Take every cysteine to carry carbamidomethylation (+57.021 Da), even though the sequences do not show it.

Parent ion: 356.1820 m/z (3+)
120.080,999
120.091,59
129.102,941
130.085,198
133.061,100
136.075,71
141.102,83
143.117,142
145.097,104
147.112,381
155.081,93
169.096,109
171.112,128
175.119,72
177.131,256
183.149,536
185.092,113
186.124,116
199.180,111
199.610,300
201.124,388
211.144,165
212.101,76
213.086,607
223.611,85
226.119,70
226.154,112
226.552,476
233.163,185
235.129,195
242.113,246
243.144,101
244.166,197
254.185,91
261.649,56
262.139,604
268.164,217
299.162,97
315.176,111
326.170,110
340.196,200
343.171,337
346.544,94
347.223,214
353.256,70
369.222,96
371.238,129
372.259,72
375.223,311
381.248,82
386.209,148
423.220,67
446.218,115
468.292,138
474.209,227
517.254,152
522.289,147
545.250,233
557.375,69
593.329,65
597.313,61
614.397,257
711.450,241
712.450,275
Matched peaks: {"147.11": "y1 +K", "262.14": "y2 +D", "375.22": "y3 +I", "522.29": "y4 +F", "261.65": "y4^2", "593.33": "y5 +A", "343.17": "b3 +GRE", "474.21": "b4 +M", "545.25": "b5 +A", "129.10": "y1-18", "130.09": "y1-17", "315.18": "a3", "446.22": "a4", "517.25": "a5", "120.08": "imm F"}
Ranked matches:
1. GREMAFIDK, probability 0.99
Modified residues: none
Explained intensity: 38%
Cleavages seen: 6 of 8
Species: Fervidobacterium pennivorans
Neutral mass: 1065.524 Da
Order not shown by the fragments: G1-E3

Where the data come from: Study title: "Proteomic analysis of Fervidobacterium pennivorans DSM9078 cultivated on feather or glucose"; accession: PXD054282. The sample was prepared from Fervidobacterium pennivorans DSM 9078. Recorded for this sample: strain: DSM 9078; genome: CP003260. Proteolytic enzyme: trypsin. Data were collected on Orbitrap Exploris 480.